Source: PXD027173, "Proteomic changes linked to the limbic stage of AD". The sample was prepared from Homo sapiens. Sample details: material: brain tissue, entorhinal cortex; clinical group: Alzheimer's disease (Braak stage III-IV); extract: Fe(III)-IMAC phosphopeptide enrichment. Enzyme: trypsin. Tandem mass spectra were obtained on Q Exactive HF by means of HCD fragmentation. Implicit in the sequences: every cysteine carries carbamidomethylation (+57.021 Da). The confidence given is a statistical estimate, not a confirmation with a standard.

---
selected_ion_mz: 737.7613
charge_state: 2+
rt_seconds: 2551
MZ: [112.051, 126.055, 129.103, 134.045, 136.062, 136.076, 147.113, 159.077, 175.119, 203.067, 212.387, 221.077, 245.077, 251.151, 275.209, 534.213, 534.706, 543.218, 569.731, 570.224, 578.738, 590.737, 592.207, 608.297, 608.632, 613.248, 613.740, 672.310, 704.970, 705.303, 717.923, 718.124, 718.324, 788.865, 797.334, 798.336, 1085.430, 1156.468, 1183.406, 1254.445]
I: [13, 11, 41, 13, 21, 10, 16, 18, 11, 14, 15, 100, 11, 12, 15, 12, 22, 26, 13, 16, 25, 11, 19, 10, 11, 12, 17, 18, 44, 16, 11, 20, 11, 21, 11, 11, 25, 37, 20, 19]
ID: GSNYHLS[+79.9663]DNDASD
How sure: probable, 85%
Lower-ranked matches: none found
Modified residues: phosphorylation on S7 | Monoisotopic mass: 1473.5045 Da | Mass error: +2.4 ppm | Bond coverage: 4 of 12 | Protein match: Proton myo-inositol cotransporter (SLC2A13, Q96QE2) | Organism: Homo sapiens | Peptide ends: one end was not made by the enzyme | Residues whose order the peaks leave open: G1-L6, S7-D10
Matched peaks: y_2 = 221.077; b_11-H3PO4 = 1156.468; b_10-H3PO4^2+ = 543.218; b_11-H3PO4^2+ = 578.738; b_10-H3PO4 = 1085.430; b_10 = 1183.406; b_11 = 1254.445; b_10^2+ = 592.207; b_6 = 672.310; int. AS = 159.077; y_2-H2O = 203.067; y_1 = 134.045; int. HL = 251.151; Y immonium = 136.076